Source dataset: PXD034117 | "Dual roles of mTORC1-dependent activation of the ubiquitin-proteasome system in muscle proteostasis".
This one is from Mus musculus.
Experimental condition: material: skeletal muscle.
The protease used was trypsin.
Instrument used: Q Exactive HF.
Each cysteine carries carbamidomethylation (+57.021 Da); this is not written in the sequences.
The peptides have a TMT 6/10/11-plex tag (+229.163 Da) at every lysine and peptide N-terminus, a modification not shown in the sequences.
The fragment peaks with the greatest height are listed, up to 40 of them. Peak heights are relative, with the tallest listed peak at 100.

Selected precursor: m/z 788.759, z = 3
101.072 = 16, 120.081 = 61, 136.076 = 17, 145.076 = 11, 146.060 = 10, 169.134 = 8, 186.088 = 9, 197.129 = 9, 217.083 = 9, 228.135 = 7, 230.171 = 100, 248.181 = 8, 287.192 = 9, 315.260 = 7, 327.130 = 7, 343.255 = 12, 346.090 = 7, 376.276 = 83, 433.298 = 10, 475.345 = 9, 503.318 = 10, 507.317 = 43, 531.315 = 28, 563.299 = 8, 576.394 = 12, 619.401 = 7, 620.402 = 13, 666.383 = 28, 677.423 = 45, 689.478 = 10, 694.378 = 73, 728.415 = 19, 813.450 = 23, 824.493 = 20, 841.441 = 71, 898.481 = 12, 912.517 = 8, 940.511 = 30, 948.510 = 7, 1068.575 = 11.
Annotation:
m/z 376.276: y1
m/z 507.317: y2
m/z 620.402: y3
m/z 677.423: y4
m/z 824.493: y5
m/z 287.192: b1
m/z 531.315: b3
m/z 694.378: b4
m/z 841.441: b5
m/z 940.511: b6
m/z 1068.575: b7
m/z 503.318: a3
m/z 666.383: a4
m/z 813.450: a5
m/z 912.517: a6
m/z 186.088: int(QG)
m/z 217.083: int(DT)
m/z 228.135: int(VQ)
m/z 101.072: immonium Q
m/z 120.081: immonium F
m/z 136.076: immonium Y
m/z 230.171: cleaved tag
Matches:
1) GPFYFVQGADTQFGLMK (99%)
Molecular formula: C106[13C]8H168N22[15N]2O28S
Calculated monoisotopic mass: 2363.2390 Da
Matched intensity: 81%
Backbone bonds with an ion: 11 of 16
Order not fixed by the main ion series: P2-F3, G8-Q12